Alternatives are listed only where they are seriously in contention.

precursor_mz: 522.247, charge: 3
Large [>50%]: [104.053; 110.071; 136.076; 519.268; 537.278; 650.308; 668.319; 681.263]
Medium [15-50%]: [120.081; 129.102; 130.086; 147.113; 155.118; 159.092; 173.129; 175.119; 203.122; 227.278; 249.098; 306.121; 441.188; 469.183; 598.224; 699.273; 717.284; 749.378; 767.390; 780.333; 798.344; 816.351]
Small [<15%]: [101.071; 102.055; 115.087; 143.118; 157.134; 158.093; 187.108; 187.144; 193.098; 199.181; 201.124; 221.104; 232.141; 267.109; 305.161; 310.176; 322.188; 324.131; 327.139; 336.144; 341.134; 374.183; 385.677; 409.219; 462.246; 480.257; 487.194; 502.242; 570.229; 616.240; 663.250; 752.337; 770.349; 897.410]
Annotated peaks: 175.119 is y1; 322.188 is y2; 409.219 is y3; 480.257 is y4; 537.278 is y5; 668.319 is y6; 767.390 is y7; 249.098 is b2; 306.121 is b3; 469.183 is b4; 598.224 is b5; 699.273 is b6; 798.344 is b7; 897.410 is b8; 158.093 is y1-NH3; 305.161 is y2-NH3; 462.246 is y4-H2O; 519.268 is y5-H2O; 650.308 is y6-H2O; 749.378 is y7-H2O; 681.263 is b6-H2O; 341.134 is b6-H2O(2+); 780.333 is b7-H2O; 221.104 is a2; 441.188 is a4; 570.229 is a5; 770.349 is a7; 173.129 is int(TV-CO); 201.124 is int(TV); 487.194 is int(HGYE); 101.071 is imm(Q); 102.055 is imm(E); 104.053 is imm(M); 110.071 is imm(H); 120.081 is imm(F); 136.076 is imm(Y)
Best hit: [Gln->pyro-Glu]-QHGYETVVMGASFR (confidence 0.99)
Chemical formula: C69H101N19O21S; Theoretical neutral mass: 1563.7140 Da; Bonds covered: 12 of 13; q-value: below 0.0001

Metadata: Digestion protease: trypsin. Fragment ions were generated by HCD.